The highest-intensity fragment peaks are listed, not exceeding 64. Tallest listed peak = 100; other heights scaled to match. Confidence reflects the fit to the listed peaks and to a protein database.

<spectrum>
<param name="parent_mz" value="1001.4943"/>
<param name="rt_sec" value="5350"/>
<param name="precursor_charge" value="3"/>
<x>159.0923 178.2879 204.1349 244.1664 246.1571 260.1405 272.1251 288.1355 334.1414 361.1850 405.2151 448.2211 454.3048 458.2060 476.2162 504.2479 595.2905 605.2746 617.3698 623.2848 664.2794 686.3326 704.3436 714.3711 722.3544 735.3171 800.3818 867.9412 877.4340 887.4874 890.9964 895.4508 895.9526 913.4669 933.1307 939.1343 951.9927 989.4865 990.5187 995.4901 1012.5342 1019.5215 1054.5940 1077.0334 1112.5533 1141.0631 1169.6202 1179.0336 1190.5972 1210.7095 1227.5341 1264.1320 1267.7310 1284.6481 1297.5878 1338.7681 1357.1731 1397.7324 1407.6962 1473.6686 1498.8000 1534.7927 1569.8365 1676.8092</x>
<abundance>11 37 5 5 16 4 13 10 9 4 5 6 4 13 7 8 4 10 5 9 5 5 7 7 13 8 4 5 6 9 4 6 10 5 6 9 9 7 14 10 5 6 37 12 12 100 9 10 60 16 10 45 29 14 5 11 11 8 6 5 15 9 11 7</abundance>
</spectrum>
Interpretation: STTWFVGADW[+3.9949]LAEHIDDPEIQIIDAR, probability 0.85
Mods: oxidation to kynurenine on W10
Monoisotopic mass: 3001.4458 Da
Mass error: +5.1 ppm
Matched intensity: 61%
Cleavages seen: 16 of 25
Protein match: 3-mercaptopyruvate sulfurtransferase (sseA, P58388)
Position in protein: 2-27
Neutral mass: 3001.461 Da
Fragment annotation: y20(2+) at 1141.0631, y21(2+) at 1190.5972, y22(2+) at 1264.1320, y9 at 1054.5940, y2 at 246.1571, y11 at 1284.6481, b4-H2O at 458.2060, b3-H2O at 272.1251, b6 at 722.3544, y19(2+) at 1112.5533, y18(2+) at 1077.0334, immonium W at 159.0923, y23(2+) at 1357.1731, prec-H2O(3+) at 995.4901, b5-H2O at 605.2746, TW internal at 288.1355, b5 at 623.2848, y13 at 1534.7927, y10 at 1169.6202, W[+3.9949]LAE internal at 504.2479, y12 at 1397.7324, b4 at 476.2162, b6-H2O at 704.3436, y17(2+) at 1019.5215, y24(2+) at 1407.6962, a4 at 448.2211, y15(2+) at 867.9412, y3 at 361.1850, a5 at 595.2905, TW-CO internal at 260.1405

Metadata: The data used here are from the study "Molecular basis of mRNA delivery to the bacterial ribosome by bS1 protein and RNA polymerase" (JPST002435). Biological source: Escherichia coli. Recorded for this sample: fraction: peptide SEC fraction 7. Digestion was done with trypsin. Mass spectrometer: Orbitrap Fusion Lumos. Fragmentation method: HCD.